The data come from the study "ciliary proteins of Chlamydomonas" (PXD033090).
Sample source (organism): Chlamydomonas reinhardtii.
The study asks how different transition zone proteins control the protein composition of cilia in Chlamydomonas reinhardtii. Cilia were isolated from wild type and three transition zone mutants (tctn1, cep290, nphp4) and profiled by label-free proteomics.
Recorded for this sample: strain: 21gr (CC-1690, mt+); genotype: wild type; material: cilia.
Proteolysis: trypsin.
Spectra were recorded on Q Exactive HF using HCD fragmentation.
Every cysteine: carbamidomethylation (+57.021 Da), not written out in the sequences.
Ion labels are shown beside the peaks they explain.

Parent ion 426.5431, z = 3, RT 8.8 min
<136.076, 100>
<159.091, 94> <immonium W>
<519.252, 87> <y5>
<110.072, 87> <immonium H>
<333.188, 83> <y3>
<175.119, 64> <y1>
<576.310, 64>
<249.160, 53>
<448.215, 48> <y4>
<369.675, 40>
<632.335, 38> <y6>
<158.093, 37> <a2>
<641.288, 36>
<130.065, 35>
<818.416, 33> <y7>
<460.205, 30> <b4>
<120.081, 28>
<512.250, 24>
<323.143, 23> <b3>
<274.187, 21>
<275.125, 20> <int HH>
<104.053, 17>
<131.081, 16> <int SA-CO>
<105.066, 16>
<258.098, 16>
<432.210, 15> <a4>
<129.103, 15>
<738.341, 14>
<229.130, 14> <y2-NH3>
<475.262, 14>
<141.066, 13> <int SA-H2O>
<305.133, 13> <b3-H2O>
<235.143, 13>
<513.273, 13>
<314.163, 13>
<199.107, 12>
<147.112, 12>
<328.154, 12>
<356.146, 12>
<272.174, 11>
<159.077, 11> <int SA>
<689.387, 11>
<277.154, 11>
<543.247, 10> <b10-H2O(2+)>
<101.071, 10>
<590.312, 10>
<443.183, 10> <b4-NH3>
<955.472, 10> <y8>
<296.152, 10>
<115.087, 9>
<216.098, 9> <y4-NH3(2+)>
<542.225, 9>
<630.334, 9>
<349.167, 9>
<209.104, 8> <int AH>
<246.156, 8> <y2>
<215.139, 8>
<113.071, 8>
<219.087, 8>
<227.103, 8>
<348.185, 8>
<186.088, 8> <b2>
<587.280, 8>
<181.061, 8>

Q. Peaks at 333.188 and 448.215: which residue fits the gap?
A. gap=115.027; residue=aspartate (D); residue mass=115.027

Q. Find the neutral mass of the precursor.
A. 1276.607 Da, where the mass equals 3 times (m/z − 1.00728).

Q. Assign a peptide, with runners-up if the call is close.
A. NAHHWLADSAR
Confidence: very high, 99%
Other possibilities: none found

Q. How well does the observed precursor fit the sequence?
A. Calc. m/z 426.5426, error +1.1 ppm.

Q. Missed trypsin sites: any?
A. None.

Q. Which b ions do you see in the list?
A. b2, b3 and b4.

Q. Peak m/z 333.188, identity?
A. The identity of the m/z 333.188 peak is y3: the last 3 residues (SAR), charge 1+.